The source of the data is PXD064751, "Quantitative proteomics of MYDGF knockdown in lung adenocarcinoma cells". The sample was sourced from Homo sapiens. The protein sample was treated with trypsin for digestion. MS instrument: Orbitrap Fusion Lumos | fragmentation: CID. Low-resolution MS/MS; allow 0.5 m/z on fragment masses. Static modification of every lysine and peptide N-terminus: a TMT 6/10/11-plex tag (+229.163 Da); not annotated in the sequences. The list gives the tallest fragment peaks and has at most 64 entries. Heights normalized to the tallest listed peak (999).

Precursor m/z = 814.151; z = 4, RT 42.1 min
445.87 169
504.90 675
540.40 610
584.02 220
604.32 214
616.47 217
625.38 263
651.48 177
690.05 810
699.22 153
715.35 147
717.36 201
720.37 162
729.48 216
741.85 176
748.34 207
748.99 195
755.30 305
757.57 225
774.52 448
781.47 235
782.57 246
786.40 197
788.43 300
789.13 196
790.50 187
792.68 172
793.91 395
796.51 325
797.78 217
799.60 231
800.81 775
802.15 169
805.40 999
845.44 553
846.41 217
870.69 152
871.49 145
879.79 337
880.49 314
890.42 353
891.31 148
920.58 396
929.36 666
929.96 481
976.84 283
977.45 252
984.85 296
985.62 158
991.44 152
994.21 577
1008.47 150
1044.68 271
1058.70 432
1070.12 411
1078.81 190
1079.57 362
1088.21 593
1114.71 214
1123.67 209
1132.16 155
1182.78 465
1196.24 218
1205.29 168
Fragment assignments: 445.87 -> y(7)^2+ | 604.32 -> b(3) | 651.48 -> y(10)^2+ | 717.36 -> b(4) | 729.48 -> y(11)^2+ | 793.91 -> y(12)^2+ | 845.44 -> b(5) | 846.41 -> b(5) isotope | 879.79 -> y(14)^2+ | 890.42 -> y(7) | 891.31 -> y(7) isotope | 929.36 -> y(15)^2+ | 976.84 -> b(15)^2+ | 991.44 -> y(8) | 994.21 -> y(16)^2+ | 1008.47 -> b(6) | 1044.68 -> y(17)^2+ | 1058.70 -> b(16)^2+ | 1079.57 -> b(7) | 1088.21 -> y(18)^2+ | 1132.16 -> b(17)^2+ | 1182.78 -> b(18)^2+ | 1205.29 -> y(20)^2+
Peptide: NIFLQYASTEVDGERYM[Oxidation]TPEDFVQR
Probability: 99%
Formula: C141[13C]4H218N35[15N]O47S
Calculated mass: 3252.5600 Da
Intensity explained: 37%
Bond coverage: 15 of 24
From protein: Electrogenic aspartate/glutamate antiporter SLC25A12, mitochondrial (SLC25A12, O75746)
Location: 18-42
Species: Homo sapiens
Stretches of unproven order: N1-F3, D12-G13, P19-R25